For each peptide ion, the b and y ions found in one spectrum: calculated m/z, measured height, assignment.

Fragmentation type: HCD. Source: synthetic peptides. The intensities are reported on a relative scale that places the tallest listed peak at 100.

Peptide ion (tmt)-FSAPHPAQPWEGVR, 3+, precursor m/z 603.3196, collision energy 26
m/z=175.119; RelativeIntensity=8; assignment=y1
m/z=331.209; RelativeIntensity=12; assignment=y3
m/z=372.195; RelativeIntensity=5; assignment=y6^2+
m/z=377.239; RelativeIntensity=2; assignment=b1
m/z=385.213; RelativeIntensity=75; assignment=b5^2+
m/z=433.740; RelativeIntensity=8; assignment=b6^2+
m/z=436.225; RelativeIntensity=3; assignment=y7^2+
m/z=460.251; RelativeIntensity=3; assignment=y4
m/z=464.271; RelativeIntensity=3; assignment=b2
m/z=469.258; RelativeIntensity=42; assignment=b7^2+
m/z=520.270; RelativeIntensity=100; assignment=y9^2+
m/z=533.288; RelativeIntensity=60; assignment=b8^2+
m/z=535.308; RelativeIntensity=48; assignment=b3
m/z=632.361; RelativeIntensity=20; assignment=b4
m/z=637.325; RelativeIntensity=2; assignment=y11^2+
m/z=646.331; RelativeIntensity=4; assignment=y5
m/z=674.854; RelativeIntensity=2; assignment=b10^2+
m/z=716.360; RelativeIntensity=1; assignment=y13^2+
m/z=739.375; RelativeIntensity=7; assignment=b11^2+
m/z=743.383; RelativeIntensity=78; assignment=y6
m/z=767.886; RelativeIntensity=4; assignment=b12^2+
m/z=769.419; RelativeIntensity=80; assignment=b5
m/z=817.420; RelativeIntensity=4; assignment=b13^2+
m/z=871.442; RelativeIntensity=22; assignment=y7
m/z=942.479; RelativeIntensity=14; assignment=y8
m/z=1039.532; RelativeIntensity=47; assignment=y9
m/z=1065.568; RelativeIntensity=2; assignment=b8
m/z=1176.591; RelativeIntensity=1; assignment=y10

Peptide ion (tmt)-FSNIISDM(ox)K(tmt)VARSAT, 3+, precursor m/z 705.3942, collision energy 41
m/z=120.066; RelativeIntensity=8; assignment=y1
m/z=191.103; RelativeIntensity=2; assignment=y2
m/z=377.239; RelativeIntensity=45; assignment=b1
m/z=434.236; RelativeIntensity=10; assignment=y4
m/z=464.271; RelativeIntensity=24; assignment=b2
m/z=481.303; RelativeIntensity=19; assignment=y7^2+
m/z=505.273; RelativeIntensity=11; assignment=y5
m/z=554.821; RelativeIntensity=7; assignment=y8^2+
m/z=578.314; RelativeIntensity=100; assignment=b3
m/z=604.341; RelativeIntensity=10; assignment=y6
m/z=691.398; RelativeIntensity=66; assignment=b4
m/z=755.921; RelativeIntensity=2; assignment=b9^2+
m/z=804.482; RelativeIntensity=20; assignment=b5
m/z=869.472; RelativeIntensity=4; assignment=y14^2+
m/z=891.514; RelativeIntensity=9; assignment=b6
m/z=961.599; RelativeIntensity=2; assignment=y7
m/z=1006.541; RelativeIntensity=26; assignment=b7
m/z=1737.937; RelativeIntensity=3; assignment=y14

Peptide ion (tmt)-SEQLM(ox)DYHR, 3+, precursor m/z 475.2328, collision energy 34
m/z=156.593; RelativeIntensity=4; assignment=y2^2+
m/z=175.119; RelativeIntensity=27; assignment=y1
m/z=238.124; RelativeIntensity=13; assignment=y3^2+
m/z=295.638; RelativeIntensity=5; assignment=y4^2+
m/z=312.178; RelativeIntensity=22; assignment=y2
m/z=317.202; RelativeIntensity=7; assignment=b1
m/z=369.155; RelativeIntensity=12; assignment=y5^2+
m/z=425.697; RelativeIntensity=7; assignment=y6^2+
m/z=446.245; RelativeIntensity=44; assignment=b2
m/z=574.303; RelativeIntensity=100; assignment=b3
m/z=590.268; RelativeIntensity=60; assignment=y4
m/z=687.387; RelativeIntensity=29; assignment=b4
m/z=737.304; RelativeIntensity=25; assignment=y5
m/z=850.388; RelativeIntensity=4; assignment=y6
m/z=949.450; RelativeIntensity=3; assignment=b6
m/z=1112.513; RelativeIntensity=1; assignment=b7

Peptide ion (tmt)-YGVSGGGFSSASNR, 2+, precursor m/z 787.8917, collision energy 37
m/z=175.119; RelativeIntensity=98; assignment=y1
m/z=289.162; RelativeIntensity=11; assignment=y2
m/z=376.194; RelativeIntensity=13; assignment=y3
m/z=393.234; RelativeIntensity=68; assignment=b1
m/z=447.231; RelativeIntensity=15; assignment=y4
m/z=450.255; RelativeIntensity=100; assignment=b2
m/z=534.263; RelativeIntensity=17; assignment=y5
m/z=549.323; RelativeIntensity=66; assignment=b3
m/z=621.295; RelativeIntensity=14; assignment=y6
m/z=636.355; RelativeIntensity=35; assignment=b4
m/z=693.377; RelativeIntensity=17; assignment=b5
m/z=750.398; RelativeIntensity=23; assignment=b6
m/z=768.363; RelativeIntensity=7; assignment=y7
m/z=807.420; RelativeIntensity=82; assignment=b7
m/z=825.385; RelativeIntensity=14; assignment=y8
m/z=882.406; RelativeIntensity=15; assignment=y9
m/z=939.428; RelativeIntensity=39; assignment=y10
m/z=954.488; RelativeIntensity=35; assignment=b8
m/z=1026.460; RelativeIntensity=79; assignment=y11
m/z=1041.520; RelativeIntensity=23; assignment=b9
m/z=1125.528; RelativeIntensity=19; assignment=y12
m/z=1128.552; RelativeIntensity=22; assignment=b10
m/z=1182.550; RelativeIntensity=89; assignment=y13
m/z=1199.589; RelativeIntensity=13; assignment=b11
m/z=1286.621; RelativeIntensity=7; assignment=b12
m/z=1400.664; RelativeIntensity=34; assignment=b13

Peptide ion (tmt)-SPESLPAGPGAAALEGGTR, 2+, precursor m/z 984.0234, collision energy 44
m/z=175.119; RelativeIntensity=32; assignment=y1
m/z=276.167; RelativeIntensity=4; assignment=y2
m/z=317.202; RelativeIntensity=100; assignment=b1
m/z=333.188; RelativeIntensity=5; assignment=y3
m/z=390.210; RelativeIntensity=63; assignment=y4
m/z=414.255; RelativeIntensity=3; assignment=b2
m/z=519.252; RelativeIntensity=8; assignment=y5
m/z=543.298; RelativeIntensity=68; assignment=b3
m/z=630.330; RelativeIntensity=74; assignment=b4
m/z=632.336; RelativeIntensity=8; assignment=y6
m/z=703.373; RelativeIntensity=12; assignment=y7
m/z=743.414; RelativeIntensity=35; assignment=b5
m/z=774.410; RelativeIntensity=12; assignment=y8
m/z=840.466; RelativeIntensity=5; assignment=b6
m/z=845.448; RelativeIntensity=5; assignment=y9
m/z=902.469; RelativeIntensity=7; assignment=y10
m/z=911.504; RelativeIntensity=10; assignment=b7
m/z=968.525; RelativeIntensity=12; assignment=b8
m/z=999.522; RelativeIntensity=18; assignment=y11
m/z=1056.543; RelativeIntensity=18; assignment=y12
m/z=1122.599; RelativeIntensity=2; assignment=b10
m/z=1127.580; RelativeIntensity=10; assignment=y13
m/z=1224.633; RelativeIntensity=46; assignment=y14
m/z=1337.717; RelativeIntensity=5; assignment=y15
m/z=1424.749; RelativeIntensity=8; assignment=y16
m/z=1553.792; RelativeIntensity=2; assignment=y17
m/z=1650.845; RelativeIntensity=6; assignment=y18

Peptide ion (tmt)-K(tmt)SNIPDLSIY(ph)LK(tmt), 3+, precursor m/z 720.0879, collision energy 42
m/z=294.218; RelativeIntensity=4; assignment=b1^2+
m/z=337.734; RelativeIntensity=9; assignment=b2^2+
m/z=376.276; RelativeIntensity=59; assignment=y1
m/z=394.755; RelativeIntensity=100; assignment=b3^2+
m/z=423.240; RelativeIntensity=3; assignment=y4^2+
m/z=451.297; RelativeIntensity=25; assignment=b4^2+
m/z=489.360; RelativeIntensity=29; assignment=y2
m/z=499.824; RelativeIntensity=2; assignment=b5^2+
m/z=557.337; RelativeIntensity=90; assignment=b6^2+
m/z=587.428; RelativeIntensity=9; assignment=b1
m/z=613.879; RelativeIntensity=12; assignment=b7^2+
m/z=657.395; RelativeIntensity=14; assignment=b8^2+
m/z=674.460; RelativeIntensity=4; assignment=b2
m/z=713.937; RelativeIntensity=2; assignment=b9^2+
m/z=732.389; RelativeIntensity=28; assignment=y3
m/z=788.503; RelativeIntensity=27; assignment=b3
m/z=845.474; RelativeIntensity=8; assignment=y4
m/z=901.587; RelativeIntensity=11; assignment=b4
m/z=932.506; RelativeIntensity=12; assignment=y5
m/z=1045.590; RelativeIntensity=6; assignment=y6
m/z=1113.667; RelativeIntensity=7; assignment=b6
m/z=1226.751; RelativeIntensity=1; assignment=b7
m/z=1257.669; RelativeIntensity=5; assignment=y8
m/z=1313.783; RelativeIntensity=2; assignment=b8

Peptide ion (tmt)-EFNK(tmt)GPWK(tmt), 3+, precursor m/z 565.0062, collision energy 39
m/z=330.208; RelativeIntensity=6; assignment=y3^2+
m/z=359.213; RelativeIntensity=92; assignment=b1
m/z=376.276; RelativeIntensity=90; assignment=y1
m/z=489.295; RelativeIntensity=52; assignment=b4^2+
m/z=506.281; RelativeIntensity=32; assignment=b2
m/z=517.805; RelativeIntensity=59; assignment=b5^2+
m/z=537.347; RelativeIntensity=34; assignment=y5^2+
m/z=562.355; RelativeIntensity=27; assignment=y2
m/z=566.332; RelativeIntensity=13; assignment=b6^2+
m/z=594.369; RelativeIntensity=35; assignment=y6^2+
m/z=620.324; RelativeIntensity=28; assignment=b3
m/z=659.408; RelativeIntensity=81; assignment=y3
m/z=667.903; RelativeIntensity=83; assignment=y7^2+
m/z=716.429; RelativeIntensity=100; assignment=y4
m/z=977.582; RelativeIntensity=6; assignment=b4

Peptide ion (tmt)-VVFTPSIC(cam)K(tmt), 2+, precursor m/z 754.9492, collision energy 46
m/z=329.239; RelativeIntensity=100; assignment=b1
m/z=376.276; RelativeIntensity=16; assignment=y1
m/z=428.307; RelativeIntensity=57; assignment=b2
m/z=536.306; RelativeIntensity=23; assignment=y2
m/z=575.375; RelativeIntensity=23; assignment=b3
m/z=649.390; RelativeIntensity=6; assignment=y3
m/z=676.423; RelativeIntensity=7; assignment=b4
m/z=736.422; RelativeIntensity=5; assignment=y4
m/z=833.475; RelativeIntensity=11; assignment=y5
m/z=860.508; RelativeIntensity=1; assignment=b6
m/z=934.523; RelativeIntensity=1; assignment=y6

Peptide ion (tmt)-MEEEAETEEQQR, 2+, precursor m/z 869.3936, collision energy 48
m/z=175.119; RelativeIntensity=100; assignment=y1
m/z=303.178; RelativeIntensity=15; assignment=y2
m/z=361.211; RelativeIntensity=68; assignment=b1
m/z=431.236; RelativeIntensity=32; assignment=y3
m/z=490.253; RelativeIntensity=64; assignment=b2
m/z=560.279; RelativeIntensity=12; assignment=y4
m/z=619.296; RelativeIntensity=62; assignment=b3
m/z=689.321; RelativeIntensity=5; assignment=y5
m/z=748.339; RelativeIntensity=81; assignment=b4
m/z=790.369; RelativeIntensity=8; assignment=y6
m/z=819.376; RelativeIntensity=42; assignment=b5
m/z=948.418; RelativeIntensity=24; assignment=b6
m/z=1049.466; RelativeIntensity=8; assignment=b7

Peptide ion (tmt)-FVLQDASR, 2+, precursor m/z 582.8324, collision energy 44
m/z=175.119; RelativeIntensity=78; assignment=y1
m/z=262.151; RelativeIntensity=12; assignment=y2
m/z=333.188; RelativeIntensity=100; assignment=y3
m/z=377.239; RelativeIntensity=69; assignment=b1
m/z=448.215; RelativeIntensity=8; assignment=y4
m/z=476.307; RelativeIntensity=86; assignment=b2
m/z=576.274; RelativeIntensity=15; assignment=y5
m/z=589.391; RelativeIntensity=45; assignment=b3
m/z=689.358; RelativeIntensity=17; assignment=y6
m/z=717.450; RelativeIntensity=9; assignment=b4
m/z=788.426; RelativeIntensity=12; assignment=y7
m/z=832.477; RelativeIntensity=30; assignment=b5

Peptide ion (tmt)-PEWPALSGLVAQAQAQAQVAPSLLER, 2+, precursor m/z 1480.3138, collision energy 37
m/z=175.119; RelativeIntensity=15; assignment=y1
m/z=417.246; RelativeIntensity=4; assignment=y3
m/z=456.266; RelativeIntensity=100; assignment=b2
m/z=642.345; RelativeIntensity=70; assignment=b3
m/z=714.414; RelativeIntensity=24; assignment=y6
m/z=739.398; RelativeIntensity=5; assignment=b4
m/z=785.452; RelativeIntensity=13; assignment=y7
m/z=810.435; RelativeIntensity=24; assignment=b5
m/z=884.520; RelativeIntensity=5; assignment=y8
m/z=923.519; RelativeIntensity=17; assignment=b6
m/z=1010.551; RelativeIntensity=8; assignment=b7
m/z=1012.579; RelativeIntensity=7; assignment=y9
m/z=1067.572; RelativeIntensity=4; assignment=b8
m/z=1083.616; RelativeIntensity=6; assignment=y10
m/z=1180.656; RelativeIntensity=13; assignment=b9
m/z=1279.725; RelativeIntensity=7; assignment=b10
m/z=1282.711; RelativeIntensity=7; assignment=y12
m/z=1350.762; RelativeIntensity=4; assignment=b11
m/z=1410.770; RelativeIntensity=4; assignment=y13
m/z=1680.903; RelativeIntensity=6; assignment=y16

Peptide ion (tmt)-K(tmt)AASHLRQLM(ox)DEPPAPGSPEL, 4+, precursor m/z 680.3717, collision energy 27
m/z=261.145; RelativeIntensity=2; assignment=y2
m/z=358.197; RelativeIntensity=59; assignment=y3
m/z=445.229; RelativeIntensity=3; assignment=y4
m/z=575.999; RelativeIntensity=13; assignment=b11^3+
m/z=599.304; RelativeIntensity=38; assignment=y6
m/z=619.014; RelativeIntensity=22; assignment=b12^3+
m/z=651.364; RelativeIntensity=56; assignment=b13^3+
m/z=683.715; RelativeIntensity=15; assignment=b14^3+
m/z=707.394; RelativeIntensity=100; assignment=b15^3+
m/z=758.753; RelativeIntensity=9; assignment=b17^3+
m/z=787.763; RelativeIntensity=10; assignment=b18^3+
m/z=863.495; RelativeIntensity=7; assignment=b11^2+
m/z=928.017; RelativeIntensity=23; assignment=b12^2+
m/z=976.543; RelativeIntensity=1; assignment=b13^2+
m/z=1060.588; RelativeIntensity=15; assignment=b15^2+